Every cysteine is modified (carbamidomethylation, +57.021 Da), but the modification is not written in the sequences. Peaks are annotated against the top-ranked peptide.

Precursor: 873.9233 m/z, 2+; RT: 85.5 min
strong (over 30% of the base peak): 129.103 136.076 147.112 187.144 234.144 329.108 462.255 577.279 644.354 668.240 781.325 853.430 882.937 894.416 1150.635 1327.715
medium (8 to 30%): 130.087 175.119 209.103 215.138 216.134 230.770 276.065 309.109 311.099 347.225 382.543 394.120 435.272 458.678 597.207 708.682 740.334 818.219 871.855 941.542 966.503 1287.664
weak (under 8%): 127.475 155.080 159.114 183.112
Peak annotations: 147.112 [y1] | 234.144 [y2] | 347.225 [y3] | 462.255 [y4] | 577.279 [y5] | 740.334 [y6] | 853.430 [y7] | 966.503 [y8] | 1150.635 [y10] | 644.354 [y11^2] | 329.108 [b3] | 597.207 [b5] | 668.240 [b6] | 781.325 [b7] | 894.416 [b8] | 129.103 [y1-H2O] | 130.087 [y1-NH3] | 216.134 [y2-H2O] | 311.099 [b3-H2O] | 209.103 [HA internal] | 394.120 [YDD internal] | 435.272 [HALI internal] | 136.076 [Y immonium]
Candidates:
1. (+42.01)-DNGMHALIIYDDLSK (very likely, 85%)
2. another sequence or form (long shot, 15%)
Mass error: +1.5 ppm; Matched intensity: 72%; Bonds covered: 12 of 14; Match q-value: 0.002; Measured neutral mass: 1745.832 Da; Order not fixed by the main ion series: D1-G3

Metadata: The analysed material came from Arabidopsis thaliana. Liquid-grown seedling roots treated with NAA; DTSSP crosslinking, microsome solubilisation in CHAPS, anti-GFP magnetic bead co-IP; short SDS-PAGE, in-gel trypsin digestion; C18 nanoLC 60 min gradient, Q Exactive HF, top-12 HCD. Sample details: strain: Col-0; material: roots; treatment: naphthyl acetic acid; dose: 5 µM; time: 3 days after treatment (17 days growth); medium: 0.3x Murashige and Skoog, 1% sucrose, liquid; extract: anti-GFP co-immunoprecipitation of crosslinked microsomes. Proteins were cut into peptides with trypsin.